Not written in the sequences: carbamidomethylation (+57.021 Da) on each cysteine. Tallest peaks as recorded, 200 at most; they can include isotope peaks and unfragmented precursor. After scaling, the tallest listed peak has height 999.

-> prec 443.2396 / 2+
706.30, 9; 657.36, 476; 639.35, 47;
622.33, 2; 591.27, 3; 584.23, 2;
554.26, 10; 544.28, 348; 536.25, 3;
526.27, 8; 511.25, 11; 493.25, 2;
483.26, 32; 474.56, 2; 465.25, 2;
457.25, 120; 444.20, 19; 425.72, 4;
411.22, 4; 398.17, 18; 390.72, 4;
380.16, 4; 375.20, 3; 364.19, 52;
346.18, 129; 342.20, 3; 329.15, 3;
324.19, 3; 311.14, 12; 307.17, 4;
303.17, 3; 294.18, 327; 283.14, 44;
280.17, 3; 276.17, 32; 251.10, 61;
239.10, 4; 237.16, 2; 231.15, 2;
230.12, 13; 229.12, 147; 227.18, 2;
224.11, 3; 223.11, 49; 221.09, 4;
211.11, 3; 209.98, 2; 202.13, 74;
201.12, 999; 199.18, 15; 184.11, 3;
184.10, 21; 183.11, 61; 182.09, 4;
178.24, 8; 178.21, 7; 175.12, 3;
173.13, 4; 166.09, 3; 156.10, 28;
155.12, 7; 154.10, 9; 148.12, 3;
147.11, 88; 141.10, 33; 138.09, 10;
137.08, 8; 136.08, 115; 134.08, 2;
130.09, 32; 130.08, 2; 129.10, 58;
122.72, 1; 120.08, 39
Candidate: DLLSYFK (confidence 65%); or DIIYSFK (confidence 35%)
More than one peptide fits the precursor and some of the fragments.
Assigned peaks (top candidate): 120.08 = immonium F, 129.10 = y1-H2O, 130.09 = y1-NH3, 136.08 = immonium Y, 137.08 = immonium Y M+1, 147.11 = y1, 148.12 = y1 M+1, 199.18 = int. LL-CO, 201.12 = a2, 202.13 = a2 M+1, 211.11 = b2-H2O, 223.11 = int. SY-CO, 224.11 = int. SY-CO M+1, 227.18 = int. LL, 229.12 = b2, 230.12 = b2 M+1, 251.10 = int. SY, 276.17 = y2-H2O, 283.14 = int. YF-CO, 294.18 = y2, 311.14 = int. YF, 324.19 = b3-H2O, 342.20 = b3, 346.18 = int. LSY-H2O, 364.19 = int. LSY, 380.16 = int. SYF-H2O, 398.17 = int. SYF, 411.22 = b4-H2O, 457.25 = y3, 511.25 = int. LSYF, 526.27 = y4-H2O, 544.28 = y4, 639.35 = y5-H2O, 657.36 = y5

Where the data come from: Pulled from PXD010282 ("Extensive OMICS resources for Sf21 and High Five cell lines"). Species listed for the study: Spodoptera frugiperda and Trichoplusia ni. Experimental condition: strain: High Five; material: cells; extract: tryptic peptides, high pH reversed-phase prefractionated; method: MaxQuant Andromeda peak list, HCD FTMS. enzyme=trypsin. Fragment peaks have been charge-reduced to 1+ wherever their charge could be determined.